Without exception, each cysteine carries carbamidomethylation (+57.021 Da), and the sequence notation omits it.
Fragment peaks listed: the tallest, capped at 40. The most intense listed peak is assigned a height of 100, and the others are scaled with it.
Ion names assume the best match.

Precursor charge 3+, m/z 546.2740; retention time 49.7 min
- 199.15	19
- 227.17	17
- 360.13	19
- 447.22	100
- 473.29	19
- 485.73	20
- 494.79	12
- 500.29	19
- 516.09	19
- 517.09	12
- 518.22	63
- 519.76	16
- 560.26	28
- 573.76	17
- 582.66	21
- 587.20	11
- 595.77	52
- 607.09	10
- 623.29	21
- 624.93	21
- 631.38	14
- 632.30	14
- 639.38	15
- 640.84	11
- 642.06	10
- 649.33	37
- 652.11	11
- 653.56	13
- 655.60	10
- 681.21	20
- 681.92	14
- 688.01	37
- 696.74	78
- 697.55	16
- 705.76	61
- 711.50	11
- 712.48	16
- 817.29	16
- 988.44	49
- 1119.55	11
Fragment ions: 360.13 y3 +QGR, 447.22 y4 +S, 518.22 y5 +A, 649.33 y6 +M, 582.66 y11²⁺, 705.76 y13²⁺ +FV, 227.17 b2 +IL, 473.29 b4 +FV, 988.44 b9, 494.79 b9²⁺, 1119.55 b10 +M, 560.26 b10²⁺, 595.77 b11²⁺ +A, 639.38 b12²⁺ +S, 500.29 y5-H2O, 573.76 y11-H2O²⁺, 623.29 y12-H2O²⁺, 485.73 b9-H2O²⁺, 199.15 a2, 632.30 y12²⁺ or y6-NH3
Hits: {"ILFVNQGSEMASQGR": "99%"}
Mods: none
Calculated mass: 1635.8039 Da
Precursor mass error: -2.3 ppm
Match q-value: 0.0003
Precursor neutral mass: 1635.800 Da
Order not fixed by the main ion series: F3-V4, N5-E9, Q13-R15

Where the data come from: Species listed for the study: Mus musculus and Rattus norvegicus. Experimental condition: method: Orbitrap Elite, nanoLC-MS/MS, CID top-10, positive; genotype: wild type; treatment: affinity purification with anti-GluA1-4 antibody mix. Proteins were digested with trypsin. For these spectra the fragmentation method was CID. Expect fragment mass errors of up to 0.5 m/z.